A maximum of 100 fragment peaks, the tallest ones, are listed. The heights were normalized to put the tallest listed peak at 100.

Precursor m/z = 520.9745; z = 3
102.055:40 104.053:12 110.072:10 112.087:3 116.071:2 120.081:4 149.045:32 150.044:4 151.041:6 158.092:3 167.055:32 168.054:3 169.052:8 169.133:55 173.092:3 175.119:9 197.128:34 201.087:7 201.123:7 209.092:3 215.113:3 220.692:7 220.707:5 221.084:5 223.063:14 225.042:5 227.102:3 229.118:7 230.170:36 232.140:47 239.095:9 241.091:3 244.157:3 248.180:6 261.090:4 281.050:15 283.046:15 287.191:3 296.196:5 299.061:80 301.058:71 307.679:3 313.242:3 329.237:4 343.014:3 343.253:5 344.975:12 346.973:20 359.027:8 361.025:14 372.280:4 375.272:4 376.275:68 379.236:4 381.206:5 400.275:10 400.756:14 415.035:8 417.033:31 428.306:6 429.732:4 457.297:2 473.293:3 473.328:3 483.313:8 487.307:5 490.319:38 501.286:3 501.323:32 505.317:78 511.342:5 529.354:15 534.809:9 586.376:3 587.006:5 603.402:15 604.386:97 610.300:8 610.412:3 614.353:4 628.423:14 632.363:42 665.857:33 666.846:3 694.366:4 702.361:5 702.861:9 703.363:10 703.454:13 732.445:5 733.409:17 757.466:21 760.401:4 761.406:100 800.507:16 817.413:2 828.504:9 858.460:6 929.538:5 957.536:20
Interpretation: (tmt)-GITMEPVVEK(tmt) - 0.99
Mods: a TMT 6/10/11-plex tag on the N-terminus and a TMT 6/10/11-plex tag on K10
Elemental formula: C64[13C]8H123N13[15N]2O20S
Precursor error: +1.2 ppm
Matched intensity: 41%
Cleavages seen: 9 of 9
Protein: Uncharacterized protein (DQK91_05520, A0A6P1ZLS7)
Location: 20-29
Neutral mass: 1559.902 Da
Ions assigned:
376.275,y1
505.317,y2
604.386,y3
703.454,y4
800.507,y5
400.756,y5²⁺
287.191,b1
400.275,b2
501.323,b3
632.363,b4
761.406,b5
858.460,b6
487.307,y2-H2O
244.157,y2-H2O²⁺
586.376,y3-H2O
483.313,b3-H2O
614.353,b4-H2O
372.280,a2
473.328,a3
733.409,a5
296.196,int(PVV)
102.055,E immonium
104.053,M immonium
230.170,intact tag
Probable second peptide in the scan: (tmt)-VVTVEAELNK(tmt) [z=3] - b2 428.306, y2 490.319, b3 529.354, y3 603.402, b4 628.423, y4 732.445, b5 757.466, b6 828.504

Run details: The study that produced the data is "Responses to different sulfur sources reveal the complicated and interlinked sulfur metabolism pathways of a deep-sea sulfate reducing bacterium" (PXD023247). Sample: Oceanidesulfovibrio marinus. Sample conditions: run type: fraction series; strain: CS1; material: cells. The proteins underwent trypsin digestion. How were the spectra acquired? On Q Exactive Plus, using HCD.